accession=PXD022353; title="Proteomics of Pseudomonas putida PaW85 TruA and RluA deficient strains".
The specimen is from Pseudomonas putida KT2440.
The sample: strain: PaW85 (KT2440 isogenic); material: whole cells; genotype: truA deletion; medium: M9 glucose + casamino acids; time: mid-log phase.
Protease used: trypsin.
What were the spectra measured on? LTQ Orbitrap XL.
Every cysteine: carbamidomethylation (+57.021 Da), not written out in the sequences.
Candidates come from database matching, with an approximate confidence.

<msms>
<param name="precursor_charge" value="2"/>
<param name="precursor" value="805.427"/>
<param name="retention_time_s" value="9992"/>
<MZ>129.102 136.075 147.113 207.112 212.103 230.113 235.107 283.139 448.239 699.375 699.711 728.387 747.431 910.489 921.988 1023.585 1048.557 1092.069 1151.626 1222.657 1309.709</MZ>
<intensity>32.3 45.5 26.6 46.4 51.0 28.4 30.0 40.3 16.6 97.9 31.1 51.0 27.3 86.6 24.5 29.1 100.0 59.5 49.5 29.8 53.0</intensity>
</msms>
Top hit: GATASAQIYSLVETAK (75%) or GATASAQLYSLVETAK (25%)
Annotated peaks, taking the likeliest candidate: 910.489 y8, 1309.709 y12, 212.103 b3-H2O, 1151.626 y10, 136.075 immonium Y, 283.139 b4-H2O, 129.102 y1-H2O, 1222.657 y11, 1023.585 y9, 230.113 b3, 747.431 y7, 147.113 y1, 448.239 y4